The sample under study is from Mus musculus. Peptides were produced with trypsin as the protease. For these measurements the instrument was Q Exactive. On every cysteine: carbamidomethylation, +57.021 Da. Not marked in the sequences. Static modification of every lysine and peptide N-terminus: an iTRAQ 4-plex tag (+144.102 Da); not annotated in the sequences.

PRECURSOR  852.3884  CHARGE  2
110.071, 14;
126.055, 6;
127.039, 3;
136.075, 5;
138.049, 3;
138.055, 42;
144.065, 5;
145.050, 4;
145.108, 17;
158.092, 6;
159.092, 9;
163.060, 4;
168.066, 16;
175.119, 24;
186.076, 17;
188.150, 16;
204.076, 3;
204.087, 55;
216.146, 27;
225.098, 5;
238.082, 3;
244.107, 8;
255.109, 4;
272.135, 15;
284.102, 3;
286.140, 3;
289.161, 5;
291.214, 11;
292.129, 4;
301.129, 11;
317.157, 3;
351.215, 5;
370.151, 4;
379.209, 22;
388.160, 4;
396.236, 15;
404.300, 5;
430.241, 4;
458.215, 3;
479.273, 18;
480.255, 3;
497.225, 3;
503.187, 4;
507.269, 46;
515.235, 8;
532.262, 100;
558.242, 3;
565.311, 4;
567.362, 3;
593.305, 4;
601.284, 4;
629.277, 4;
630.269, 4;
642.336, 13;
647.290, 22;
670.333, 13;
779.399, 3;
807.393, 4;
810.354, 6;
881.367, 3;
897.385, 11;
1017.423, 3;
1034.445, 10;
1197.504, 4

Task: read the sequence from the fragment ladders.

The 2+ precursor at m/z 852.3884 corresponds to a neutral mass of 1702.762 Da.

Reading the y ions from the C-terminus, with water plus a proton (19.018) as the start:
y1 175.119: +156.101 = R
y2 289.161: +114.042 = N
y4 532.262: +243.101 = a gap consistent with D + Q, or E + N, or G + W
y5 647.290: +115.028 = possibly D
y6 810.354: +163.064 = Y
y7 897.385: +87.031 = S
y8 1034.445: +137.060 = H
y9 1197.504: +163.059 = Y
From the last y ion to the intact peptide (MH+): 506.27 = a gap (residues unknown)

We read the b series from the N-terminus, starting from a proton (1.007):
b1 216.146: +215.139 = A with the terminal +144.10
b2 379.209: +163.063 = Y
b3 507.269: +128.060 = Q
b4 670.333: +163.064 = Y
b5 807.393: +137.060 = H

Together the steps give AYQYHSY[gap 115.028][gap 243.101]NR, with each open stretch written as its mass.

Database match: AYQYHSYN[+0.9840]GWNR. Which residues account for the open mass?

115.028 = N[+0.9840] (calculated 115.027)
243.101 = GW (calculated 243.101)
Its calculated mass is 1702.761 Da, and the precursor gives 1702.762.

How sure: 99%
Marked peaks: 110.071 immonium H; 136.075 immonium Y; 145.108 cleaved tag; 158.092 y1-17; 159.092 immonium W; 175.119 y1; 188.150 a1; 216.146 b1; 225.098 int(HS); 244.107 int(GW); 272.135 y2-17; 289.161 y2; 292.129 int(YQ); 301.129 int(YH); 351.215 a2; 370.151 int(YHS-18); 379.209 b2; 388.160 int(YHS); 458.215 y3-17; 479.273 a3; 503.187 int(HSYN[+0.9840]); 507.269 b3; 515.235 y4-17; 532.262 y4; 630.269 y5-17; 642.336 a4; 647.290 y5; 670.333 b4; 779.399 a5; 807.393 b5; 810.354 y6; 897.385 y7; 1017.423 y8-17; 1034.445 y8; 1197.504 y9